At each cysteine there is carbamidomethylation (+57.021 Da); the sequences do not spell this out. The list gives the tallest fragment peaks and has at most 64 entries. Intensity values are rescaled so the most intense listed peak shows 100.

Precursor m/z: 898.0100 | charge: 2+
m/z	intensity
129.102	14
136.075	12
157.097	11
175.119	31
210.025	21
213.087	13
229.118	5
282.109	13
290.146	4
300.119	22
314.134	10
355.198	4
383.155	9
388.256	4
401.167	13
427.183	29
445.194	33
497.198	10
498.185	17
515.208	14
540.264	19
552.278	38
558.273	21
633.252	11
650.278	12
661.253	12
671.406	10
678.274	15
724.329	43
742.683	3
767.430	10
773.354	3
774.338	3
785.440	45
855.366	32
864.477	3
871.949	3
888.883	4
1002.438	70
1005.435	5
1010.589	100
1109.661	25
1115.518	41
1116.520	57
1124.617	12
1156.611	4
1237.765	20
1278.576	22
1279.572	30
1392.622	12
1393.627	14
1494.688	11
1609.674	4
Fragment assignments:
388.256  y4
671.406  y7
1010.589  y10
1109.661  y11
1237.765  y12
229.118  b2
445.194  b4
558.273  b5
785.440  b7
1124.617  b10
129.102  y1-H2O
427.183  b4-H2O
540.264  b5-H2O
767.430  b7-H2O
864.477  b8-H2O
355.198  int(PSVA)
Shortlist: {"DLDTIKVPELPSVAAVK": "fairly confident"}
Modifications: none; Monoisotopic mass: 1794.0139 Da; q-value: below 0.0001; Taxon: Caenorhabditis elegans; Measured neutral mass: 1794.005 Da

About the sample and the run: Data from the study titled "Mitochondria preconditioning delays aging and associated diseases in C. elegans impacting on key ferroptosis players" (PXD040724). The sample derives from Caenorhabditis elegans. Protein cleavage by trypsin. Measured on Q Exactive.